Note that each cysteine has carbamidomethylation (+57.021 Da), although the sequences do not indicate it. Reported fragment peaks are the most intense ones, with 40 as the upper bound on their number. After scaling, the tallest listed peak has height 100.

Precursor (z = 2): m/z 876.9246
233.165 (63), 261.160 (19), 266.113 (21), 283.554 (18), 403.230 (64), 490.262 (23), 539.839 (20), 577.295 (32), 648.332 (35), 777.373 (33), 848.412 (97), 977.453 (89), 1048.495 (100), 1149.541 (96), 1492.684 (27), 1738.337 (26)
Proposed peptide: LFSGAQTAEAEASSGGAAK 99%
Mods: none
Elemental formula: C73H117N21O29
Error: +1.2 ppm
Explained intensity: 89%
Backbone bonds with an ion: 10 of 18
Measured neutral mass: 1751.835 Da
Termini: one end was not made by the enzyme
Residues the ladder does not order: L1-F2, S3-Q6, G15-K19
Fragment ions: y12+ at 1048.495 | y10+ at 848.412 | y13+ at 1149.541 | y11+ at 977.453 | y5+ at 403.230 | a2+ at 233.165 | y8+ at 648.332 | y9+ at 777.373 | y7+ at 577.295 | y17+ at 1492.684 | y6+ at 490.262 | b2+ at 261.160

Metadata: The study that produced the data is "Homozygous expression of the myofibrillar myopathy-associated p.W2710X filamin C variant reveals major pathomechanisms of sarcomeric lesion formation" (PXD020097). The sample was prepared from Mus musculus. The study examines homozygous knock-in mice carrying the myofibrillar myopathy-associated filamin C p.W2711X truncation to uncover mechanisms of sarcomeric lesion formation. Type I and type II fibers were laser-microdissected from soleus muscle of homozygous and wild-type mice and compared by label-free spectral-counting proteomics. Sample details: material: soleus muscle fiber sarcoplasm, laser-microdissected; extract: tryptic digest. The proteins underwent trypsin digestion. The mass spectrometer was Q Exactive.